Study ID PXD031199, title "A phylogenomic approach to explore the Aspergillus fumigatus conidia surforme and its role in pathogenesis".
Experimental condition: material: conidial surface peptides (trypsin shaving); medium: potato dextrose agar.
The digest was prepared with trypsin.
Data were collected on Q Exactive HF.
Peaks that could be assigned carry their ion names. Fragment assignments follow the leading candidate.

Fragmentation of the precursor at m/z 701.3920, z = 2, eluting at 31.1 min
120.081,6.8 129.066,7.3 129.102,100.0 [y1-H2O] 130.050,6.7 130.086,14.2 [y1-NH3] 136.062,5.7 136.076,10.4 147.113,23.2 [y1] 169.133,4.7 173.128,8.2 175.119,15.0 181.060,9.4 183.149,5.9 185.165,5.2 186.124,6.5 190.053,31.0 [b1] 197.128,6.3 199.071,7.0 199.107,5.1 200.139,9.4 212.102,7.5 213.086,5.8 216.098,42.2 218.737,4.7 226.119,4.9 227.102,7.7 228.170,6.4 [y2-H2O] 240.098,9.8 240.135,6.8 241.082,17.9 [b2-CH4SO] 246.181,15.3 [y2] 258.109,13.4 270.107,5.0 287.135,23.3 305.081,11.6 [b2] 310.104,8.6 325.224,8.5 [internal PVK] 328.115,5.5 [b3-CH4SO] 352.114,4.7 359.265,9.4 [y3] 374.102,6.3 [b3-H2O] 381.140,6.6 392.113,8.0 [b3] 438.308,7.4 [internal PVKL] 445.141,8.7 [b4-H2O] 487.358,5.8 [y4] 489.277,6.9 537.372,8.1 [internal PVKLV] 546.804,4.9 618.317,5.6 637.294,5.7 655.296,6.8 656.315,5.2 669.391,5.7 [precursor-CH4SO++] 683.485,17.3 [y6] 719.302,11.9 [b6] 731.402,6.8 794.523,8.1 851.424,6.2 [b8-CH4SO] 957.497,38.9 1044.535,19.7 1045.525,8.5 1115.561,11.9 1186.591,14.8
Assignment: (+42.01)-M(+15.99)DSAKQPVKLVK (prob. 99%)
Molecular formula: C61H108N16O19S
Cleavages seen: 8 of 11
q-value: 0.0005
Observed mass: 1400.769 Da
Further peaks fit a co-eluting peptide: SQAASPELEQSVR (2+), giving 175.119 -> y1; 216.098 -> b2; 287.135 -> b3; 489.277 -> y4; 618.317 -> y5; 731.402 -> y6; 957.497 -> y8; 1044.535 -> y9; 1115.561 -> y10